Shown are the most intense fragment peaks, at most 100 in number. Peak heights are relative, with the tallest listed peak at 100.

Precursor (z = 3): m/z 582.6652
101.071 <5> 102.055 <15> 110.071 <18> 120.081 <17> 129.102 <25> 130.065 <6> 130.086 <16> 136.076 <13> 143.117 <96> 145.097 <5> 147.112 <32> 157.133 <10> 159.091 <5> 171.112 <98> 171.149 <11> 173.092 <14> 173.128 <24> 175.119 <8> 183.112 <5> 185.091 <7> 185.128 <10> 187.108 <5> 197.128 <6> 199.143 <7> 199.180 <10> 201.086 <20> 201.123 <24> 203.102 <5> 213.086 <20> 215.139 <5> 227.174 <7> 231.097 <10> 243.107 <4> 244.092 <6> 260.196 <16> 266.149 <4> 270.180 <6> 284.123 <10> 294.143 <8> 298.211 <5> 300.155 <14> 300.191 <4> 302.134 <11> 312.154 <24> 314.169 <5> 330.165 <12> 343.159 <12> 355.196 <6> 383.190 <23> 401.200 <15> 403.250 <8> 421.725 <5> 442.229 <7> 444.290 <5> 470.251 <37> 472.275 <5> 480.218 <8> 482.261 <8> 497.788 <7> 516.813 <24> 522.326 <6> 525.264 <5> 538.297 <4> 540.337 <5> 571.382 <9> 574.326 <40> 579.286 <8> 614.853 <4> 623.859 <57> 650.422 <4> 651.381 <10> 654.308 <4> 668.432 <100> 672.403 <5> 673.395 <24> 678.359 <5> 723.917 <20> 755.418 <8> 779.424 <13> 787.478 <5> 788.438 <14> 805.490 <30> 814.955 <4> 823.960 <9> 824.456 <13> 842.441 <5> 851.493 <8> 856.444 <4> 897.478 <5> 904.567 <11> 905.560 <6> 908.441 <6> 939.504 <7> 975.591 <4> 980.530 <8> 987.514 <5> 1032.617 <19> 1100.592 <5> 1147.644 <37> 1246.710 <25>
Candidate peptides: {"VAETVVDGAVHPPTLLK": "99%"}
Modified residues: none | Chemical formula: C79H132N20O24 | Precursor error: +0.8 ppm | Share of listed intensity explained: 77% | Backbone bonds with an ion: 14 of 16 | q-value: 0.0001
Peaks accounted for: 102.055 is immonium E | 110.071 is immonium H | 129.102 is y1-H2O | 130.086 is y1-NH3 | 143.117 is a2 | 147.112 is y1 | 171.112 is b2 | 171.149 is int(VV-CO) | 173.092 is int(AE-CO) | 173.128 is int(TV-CO) | 183.112 is int(TV-H2O) | 197.128 is int(TL-H2O) | 199.143 is int(VV) | 199.180 is int(LL-CO) | 201.086 is int(AE) | 201.123 is int(TV) | 203.102 is int(ET-CO) | 213.086 is int(ET-H2O) | 215.139 is int(TL) | 227.174 is int(LL) | 231.097 is int(ET) | 244.092 is int(DGA) | 260.196 is y2 | 284.123 is int(AET-H2O) | 300.155 is b3 | 300.191 is int(TVV) | 302.134 is int(AET) | 312.154 is int(ETV-H2O) | 314.169 is int(VVD) | 330.165 is int(ETV) | 343.159 is int(VDGA) | 383.190 is b4-H2O | 401.200 is b4 | 403.250 is y7++ | 482.261 is b5-H2O | 516.813 is y10++ | 522.326 is int(PPTLL) | 571.382 is y5 | 574.326 is y11++ | 614.853 is y12-H2O++ | 623.859 is y12++ | 650.422 is y6-H2O | 668.432 is y6 | 673.395 is y13++ | 723.917 is y14++ | 787.478 is y7-H2O | 788.438 is y15++ | 805.490 is y7 | 814.955 is y16-H2O++ | 823.960 is y16++ | 824.456 is y16++ M+1 | 904.567 is y8 | 975.591 is y9 | 1032.617 is y10 | 1147.644 is y11 | 1246.710 is y12

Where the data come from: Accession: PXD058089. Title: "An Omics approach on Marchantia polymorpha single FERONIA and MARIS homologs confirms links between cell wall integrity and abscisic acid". Organism of origin: Marchantia polymorpha. The sample: run type: fraction series; material: thallus with rhizoids; pooled conditions: Tak-1, Tak-2, Mpfer-1, Mpmri-1; extract: strong cation exchange fractionation; fraction: SCX fraction 7. The protease here was trypsin. The instrument was Q Exactive Plus, and the fragmentation method was HCD.